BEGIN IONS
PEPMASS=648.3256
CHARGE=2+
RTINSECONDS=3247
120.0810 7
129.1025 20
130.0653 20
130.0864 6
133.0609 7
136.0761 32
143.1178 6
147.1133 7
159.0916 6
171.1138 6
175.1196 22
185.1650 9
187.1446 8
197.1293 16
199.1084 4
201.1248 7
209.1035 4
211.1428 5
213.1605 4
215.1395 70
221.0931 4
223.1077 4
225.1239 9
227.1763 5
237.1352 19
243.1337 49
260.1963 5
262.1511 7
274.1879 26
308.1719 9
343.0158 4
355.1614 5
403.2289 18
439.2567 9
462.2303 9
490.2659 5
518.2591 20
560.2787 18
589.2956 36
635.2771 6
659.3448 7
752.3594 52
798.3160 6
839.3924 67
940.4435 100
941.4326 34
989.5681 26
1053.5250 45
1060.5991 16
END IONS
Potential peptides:
* ELLTSYADEVR	99%
Molecular formula: C56H90N14O21 | Theoretical neutral mass: 1294.6405 Da | Mass error: -3.0 ppm | Bond coverage: 9 of 10 | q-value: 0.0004 | Residues the ladder does not order: E1-L2
Fragment ions:
imm Y 136.08
y1 175.12
a2 215.14
b2-H2O 225.12
internal LL 227.18
b2 243.13
y2 274.19
y3 403.23
b4-H2O 439.26
y4 518.26
y5 589.30
y6 752.36
y7 839.39
y8 940.44
y9 1053.53

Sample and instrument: The protease here was trypsin. Acquired on Q Exactive with HCD.